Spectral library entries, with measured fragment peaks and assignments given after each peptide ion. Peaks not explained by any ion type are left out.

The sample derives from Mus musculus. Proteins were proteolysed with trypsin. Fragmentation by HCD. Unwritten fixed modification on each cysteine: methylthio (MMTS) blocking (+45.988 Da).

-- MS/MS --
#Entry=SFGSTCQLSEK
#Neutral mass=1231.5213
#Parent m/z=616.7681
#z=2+
# m/z;I;label
147.113;3;y1
205.097;2;FG internal
207.113;100;a2
235.108;21;b2
258.145;1;y2-H2O
274.119;2;b3-H2O
276.155;2;y2
278.063;1;CQ internal
292.129;8;b3
361.151;1;b4-H2O
363.187;11;y3
379.110;1;TCQ internal
379.162;1;b4
462.200;1;b5-H2O
476.271;6;y4
490.712;2;y9-H2O++
564.247;1;y10-H2O++
573.254;1;y10++
587.302;1;y5-NH3
604.330;3;y5
607.763;1;precursor-H2O++
608.261;2;precursor-NH3++
753.327;12;y6
836.364;1;y7-H2O
854.375;15;y7
923.394;1;y8-H2O
941.406;14;y8
980.417;8;y9-H2O
998.428;90;y9
P(correct): 99%